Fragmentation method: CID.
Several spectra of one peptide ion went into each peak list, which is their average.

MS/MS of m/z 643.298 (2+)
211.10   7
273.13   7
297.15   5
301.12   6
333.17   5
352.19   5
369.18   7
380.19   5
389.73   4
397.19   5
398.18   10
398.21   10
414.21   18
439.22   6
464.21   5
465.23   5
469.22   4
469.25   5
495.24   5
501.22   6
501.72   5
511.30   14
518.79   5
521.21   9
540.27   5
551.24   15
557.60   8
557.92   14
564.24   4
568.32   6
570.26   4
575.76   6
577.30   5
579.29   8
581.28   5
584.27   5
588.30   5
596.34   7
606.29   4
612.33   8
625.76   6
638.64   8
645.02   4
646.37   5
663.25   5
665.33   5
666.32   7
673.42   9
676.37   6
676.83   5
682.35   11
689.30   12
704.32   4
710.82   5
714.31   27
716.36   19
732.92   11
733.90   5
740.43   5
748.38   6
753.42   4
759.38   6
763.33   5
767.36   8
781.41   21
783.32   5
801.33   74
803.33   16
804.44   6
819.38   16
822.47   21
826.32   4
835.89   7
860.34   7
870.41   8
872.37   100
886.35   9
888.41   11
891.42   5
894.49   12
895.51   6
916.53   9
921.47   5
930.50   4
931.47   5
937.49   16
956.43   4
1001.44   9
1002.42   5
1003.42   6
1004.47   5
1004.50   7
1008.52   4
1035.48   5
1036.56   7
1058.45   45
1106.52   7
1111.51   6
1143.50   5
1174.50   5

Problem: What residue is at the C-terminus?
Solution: K (lysine).

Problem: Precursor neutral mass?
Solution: With 1.00728 as the proton mass, (m/z − 1.00728) × 2 = 1284.581 Da.

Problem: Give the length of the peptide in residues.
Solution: Length: 11 residues.

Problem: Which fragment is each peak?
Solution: 333.17 is y3; 464.21 is y4; 551.24 is y5; 714.31 is y6; 801.33 is y7; 872.37 is y8; 1058.45 is y9; 414.21 is b3; 783.32 is y7-H2O; 521.21 is y9-NH3²⁺; 211.10 is b2-NH3; 397.19 is b3-NH3

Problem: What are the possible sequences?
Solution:
1. LNWASYSMGEK | 99%

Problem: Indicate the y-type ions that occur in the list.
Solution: y3, y4, y5, y6, y7, y8 and y9.

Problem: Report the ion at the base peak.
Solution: m/z: 872.37 | Ion: y8 | Description: the last 8 residues (ASYSMGEK), charge 1+

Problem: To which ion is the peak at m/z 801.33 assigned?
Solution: m/z 801.33 is due to y7, that is, the last 7 residues (SYSMGEK), charge 1+.